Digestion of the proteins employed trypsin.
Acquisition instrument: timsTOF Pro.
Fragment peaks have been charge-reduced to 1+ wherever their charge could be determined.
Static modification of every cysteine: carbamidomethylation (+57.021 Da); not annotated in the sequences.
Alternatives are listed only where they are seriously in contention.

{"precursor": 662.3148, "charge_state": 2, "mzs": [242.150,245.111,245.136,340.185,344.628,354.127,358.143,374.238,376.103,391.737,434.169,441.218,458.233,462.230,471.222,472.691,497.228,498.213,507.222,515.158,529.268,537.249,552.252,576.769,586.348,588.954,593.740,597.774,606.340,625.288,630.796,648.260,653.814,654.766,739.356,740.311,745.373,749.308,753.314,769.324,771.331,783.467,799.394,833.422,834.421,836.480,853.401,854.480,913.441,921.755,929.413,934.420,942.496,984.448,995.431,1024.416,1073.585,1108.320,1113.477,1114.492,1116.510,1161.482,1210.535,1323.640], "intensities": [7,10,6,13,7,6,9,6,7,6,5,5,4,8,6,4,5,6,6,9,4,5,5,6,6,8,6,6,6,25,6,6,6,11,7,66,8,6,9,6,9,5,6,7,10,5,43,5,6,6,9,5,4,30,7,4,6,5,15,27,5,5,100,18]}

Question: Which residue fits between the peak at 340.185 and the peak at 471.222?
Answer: The difference is 131.037, which corresponds to methionine (M), residue mass 131.040.

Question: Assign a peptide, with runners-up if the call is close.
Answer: IPEMIDYEGTR, probability 0.99

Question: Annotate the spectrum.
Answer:
mz,ion
340.185,b3
358.143,internal-PEM
462.230,y4
471.222,b4
625.288,y5
653.814,precursor-NH3 2+
740.311,y6
749.308,internal-PEMIDY
853.401,y7
984.448,y8
1113.477,y9
1210.535,y10

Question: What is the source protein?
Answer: Dynein axonemal heavy chain 2 (Dnah2, P0C6F1), residues 4194 to 4204.

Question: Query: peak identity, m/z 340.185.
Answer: The ion b3 accounts for m/z 340.185: the first 3 residues (IPE), charge 1+.

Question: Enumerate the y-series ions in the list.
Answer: y4, y5, y6, y7, y8, y9 and y10.